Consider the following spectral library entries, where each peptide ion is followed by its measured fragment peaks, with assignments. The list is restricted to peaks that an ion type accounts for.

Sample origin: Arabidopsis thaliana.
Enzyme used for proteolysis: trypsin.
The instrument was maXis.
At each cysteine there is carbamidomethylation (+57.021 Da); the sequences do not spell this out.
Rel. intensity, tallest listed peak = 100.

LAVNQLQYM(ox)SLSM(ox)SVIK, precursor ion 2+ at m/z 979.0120
680.360 | 100 y6
526.299 | 83 b5
622.357 | 73 b6-NH3
509.274 | 65 b5-NH3
880.482 | 65 y8
446.299 | 53 y4
1431.709 | 52 y12
1190.589 | 49 y10
398.245 | 44 b4
767.438 | 41 b7
1318.633 | 35 y11
930.498 | 32 b8
1027.514 | 29 y9
639.384 | 28 b6
359.268 | 25 y3
970.506 | 24 precursor-NH3^2
913.463 | 14 b8-NH3
Certainty: very high

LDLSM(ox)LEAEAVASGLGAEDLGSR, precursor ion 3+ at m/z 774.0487
804.385 | 100 y8
676.328 | 42 y6
576.272 | 28 b5
889.431 | 26 b8
1132.557 | 25 y12
432.256 | 23 y4
1061.525 | 22 y11
1089.500 | 17 b10
547.281 | 15 y5
786.368 | 14 y8-H2O
974.498 | 13 y10
258.106 | 12 GAE internal
747.369 | 11 y7
Certainty: very high